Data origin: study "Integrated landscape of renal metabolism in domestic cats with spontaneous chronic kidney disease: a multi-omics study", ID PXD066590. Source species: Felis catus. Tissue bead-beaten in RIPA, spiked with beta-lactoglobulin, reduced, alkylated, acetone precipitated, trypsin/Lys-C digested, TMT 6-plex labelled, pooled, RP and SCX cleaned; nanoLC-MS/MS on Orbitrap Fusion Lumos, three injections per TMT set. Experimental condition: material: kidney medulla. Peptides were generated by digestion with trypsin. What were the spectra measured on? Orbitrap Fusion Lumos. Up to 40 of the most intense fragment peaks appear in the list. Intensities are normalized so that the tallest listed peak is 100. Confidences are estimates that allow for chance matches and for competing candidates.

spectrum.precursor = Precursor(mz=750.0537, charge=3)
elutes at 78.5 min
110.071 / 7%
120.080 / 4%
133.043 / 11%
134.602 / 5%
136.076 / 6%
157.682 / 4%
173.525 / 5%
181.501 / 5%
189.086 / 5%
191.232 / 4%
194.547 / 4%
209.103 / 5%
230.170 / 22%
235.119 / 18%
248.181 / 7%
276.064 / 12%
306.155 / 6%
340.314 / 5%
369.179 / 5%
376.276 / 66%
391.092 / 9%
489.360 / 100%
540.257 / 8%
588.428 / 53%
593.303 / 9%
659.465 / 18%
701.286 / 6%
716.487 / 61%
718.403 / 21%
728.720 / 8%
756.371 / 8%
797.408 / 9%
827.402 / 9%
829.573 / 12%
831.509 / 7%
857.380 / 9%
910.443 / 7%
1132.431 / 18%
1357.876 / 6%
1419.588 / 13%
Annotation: y1 +K[TMT6plex] 376.28, y2 +L 489.36, y3 +V 588.43, y4 +A 659.47, y5 +G 716.49, y6 +L 829.57, b2 +ST 189.09, b6 593.30, b7 +Y 756.37, b8 +A 827.40, b13 1419.59, b9-H2O 910.44, b13-H2O^2 701.29, int(HA) 209.10, int(PH) 235.12, int(DC[Carbamidomethyl]) 276.06, int(PHA) 306.16, int(DC[Carbamidomethyl]D) 391.09, int(PHAYA) 540.26, imm. H 110.07, imm. C(cam) 133.04, imm. Y 136.08, intact tag 230.17
Top candidate: STVPHAYATTDC[Carbamidomethyl]DLGAVLK[TMT6plex]
Confidence: 0.99
Monoisotopic mass: 2247.1408 Da; Explained intensity: 79%; Bonds covered: 10 of 18; Source protein: Dihydrolipoamide acetyltransferase component of pyruvate dehydrogenase complex (PDHX, A0ABI7YLK9); Protein positions: 352-370